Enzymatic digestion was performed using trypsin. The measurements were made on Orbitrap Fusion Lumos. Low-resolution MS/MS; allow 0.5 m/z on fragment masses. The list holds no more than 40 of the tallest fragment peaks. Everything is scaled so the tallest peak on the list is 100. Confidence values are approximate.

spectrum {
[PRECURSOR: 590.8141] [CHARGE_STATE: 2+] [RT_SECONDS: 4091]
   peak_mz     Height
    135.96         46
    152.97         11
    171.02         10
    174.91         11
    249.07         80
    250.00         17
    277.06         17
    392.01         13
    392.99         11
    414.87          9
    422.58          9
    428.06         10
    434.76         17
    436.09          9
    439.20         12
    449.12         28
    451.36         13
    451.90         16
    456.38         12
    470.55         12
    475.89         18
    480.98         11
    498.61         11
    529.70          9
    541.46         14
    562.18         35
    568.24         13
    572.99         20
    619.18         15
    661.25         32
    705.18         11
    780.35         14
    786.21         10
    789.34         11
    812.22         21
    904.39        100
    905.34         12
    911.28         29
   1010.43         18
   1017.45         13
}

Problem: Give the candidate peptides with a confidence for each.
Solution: YIDQVLGGTSK 99%

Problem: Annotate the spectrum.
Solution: 449.12 [y5], 562.18 [y6], 661.25 [y7], 904.39 [y9], 1017.45 [y10], 277.06 [b2], 619.18 [b5], 249.07 [a2], 392.01 [y4 or b3], 789.34 [y8 or b7], 905.34 [y9 13C]

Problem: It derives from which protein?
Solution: Malic enzyme (NAD-binding) (maeA, Q0K6Z3), residues 584 to 594.

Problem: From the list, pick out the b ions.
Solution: b2 and b5.

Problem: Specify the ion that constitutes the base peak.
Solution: That peak, m/z 904.39, is y9: the last 9 residues (DQVLGGTSK), charge 1+.